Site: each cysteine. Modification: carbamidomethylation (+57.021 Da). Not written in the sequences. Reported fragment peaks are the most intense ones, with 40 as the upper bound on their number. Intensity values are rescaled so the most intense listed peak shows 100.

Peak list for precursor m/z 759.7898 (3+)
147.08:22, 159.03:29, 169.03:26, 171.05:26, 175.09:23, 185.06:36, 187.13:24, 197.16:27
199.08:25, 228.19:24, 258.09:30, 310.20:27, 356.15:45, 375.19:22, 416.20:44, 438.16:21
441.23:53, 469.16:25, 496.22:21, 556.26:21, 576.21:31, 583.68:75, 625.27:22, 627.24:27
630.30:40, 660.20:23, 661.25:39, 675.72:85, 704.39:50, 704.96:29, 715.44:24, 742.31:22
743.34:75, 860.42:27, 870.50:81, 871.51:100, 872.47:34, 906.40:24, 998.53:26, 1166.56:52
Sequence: GRSDTLIKPVLVKPEGVLVEK (85%) / something unlisted (15%)
Calculated monoisotopic mass: 2276.3468 Da; Explained intensity: 40%; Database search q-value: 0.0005; Order not fixed by the main ion series: G1-D4, T5-L6, P9-V12, P14-L18, V19-E20
Assigned peaks:
147.08:22 [y1], 159.03:29 [unassigned], 169.03:26 [unassigned], 171.05:26 [unassigned], 175.09:23 [unassigned], 185.06:36 [unassigned], 187.13:24 [unassigned], 197.16:27 [b2-17]
199.08:25 [unassigned], 228.19:24 [unassigned], 258.09:30 [y2-18], 310.20:27 [unassigned], 356.15:45 [unassigned], 375.19:22 [y3], 416.20:44 [b4], 438.16:21 [unassigned]
441.23:53 [unassigned], 469.16:25 [unassigned], 496.22:21 [unassigned], 556.26:21 [unassigned], 576.21:31 [unassigned], 583.68:75 [unassigned], 625.27:22 [unassigned], 627.24:27 [unassigned]
630.30:40 [b6], 660.20:23 [unassigned], 661.25:39 [unassigned], 675.72:85 [unassigned], 704.39:50 [b13(2+) or y13(2+)], 704.96:29 [unassigned], 715.44:24 [a7], 742.31:22 [unassigned]
743.34:75 [b7], 860.42:27 [unassigned], 870.50:81 [y8], 871.51:100 [b8], 872.47:34 [b8 iso1], 906.40:24 [unassigned], 998.53:26 [y9], 1166.56:52 [unassigned]

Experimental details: organism=Homo sapiens. Conditions of this sample: material: cervical cytology cells (ThinPrep liquid-based sample); method: Orbitrap Fusion Lumos, DDA. For digestion, trypsin was used. Expect fragment mass errors of up to 0.5 m/z.